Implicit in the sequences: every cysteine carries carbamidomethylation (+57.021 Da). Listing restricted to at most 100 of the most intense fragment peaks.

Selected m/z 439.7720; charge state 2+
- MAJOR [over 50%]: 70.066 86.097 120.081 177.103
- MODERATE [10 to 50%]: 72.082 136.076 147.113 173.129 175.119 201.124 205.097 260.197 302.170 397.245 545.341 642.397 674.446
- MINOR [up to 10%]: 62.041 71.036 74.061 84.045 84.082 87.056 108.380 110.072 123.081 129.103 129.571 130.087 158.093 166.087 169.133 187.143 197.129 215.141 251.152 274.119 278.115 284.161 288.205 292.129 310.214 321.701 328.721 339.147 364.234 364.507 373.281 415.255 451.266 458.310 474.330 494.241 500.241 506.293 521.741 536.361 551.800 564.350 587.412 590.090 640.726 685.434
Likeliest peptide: GFSLTLLK (confidence 85%); else GFSITLLK (confidence 15%)
The I/L forms fit the peaks equally well.
Modified residues: none
Calculated mass: 877.5273 Da
Mass error: +2.4 ppm
Cleavages seen: 6 of 7
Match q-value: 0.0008
Order not shown by the fragments: G1-F2
Peaks accounted for (first sequence): 74.061 = imm(T), 84.082 = imm(K-NH3), 86.097 = imm(L/I), 120.081 = imm(F), 129.103 = y1-H2O, 130.087 = y1-NH3, 147.113 = y1, 173.129 = int(SL-CO), 177.103 = a2, 187.143 = int(LT-CO), 197.129 = int(LT-H2O), 201.124 = int(SL), 205.097 = b2, 215.141 = int(LT), 260.197 = y2, 274.119 = b3-H2O, 284.161 = int(SLT-H2O), 292.129 = b3, 302.170 = int(SLT), 328.721 = y6-H2O 2+, 373.281 = y3, 415.255 = int(SLTL), 474.330 = y4, 587.412 = y5, 674.446 = y6

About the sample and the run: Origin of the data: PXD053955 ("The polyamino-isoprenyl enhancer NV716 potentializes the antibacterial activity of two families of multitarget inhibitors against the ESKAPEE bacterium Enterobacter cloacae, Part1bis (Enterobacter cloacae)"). Taxon: Enterobacter cloacae. Sample conditions: strain: ATCC 23355; material: cell lysate; extract: streptavidin enrichment of click-labelled proteins. Peptides were generated by digestion with trypsin. Data were collected on Q Exactive Plus. Fragments with a clear isotope pattern were recalculated as singly charged ions.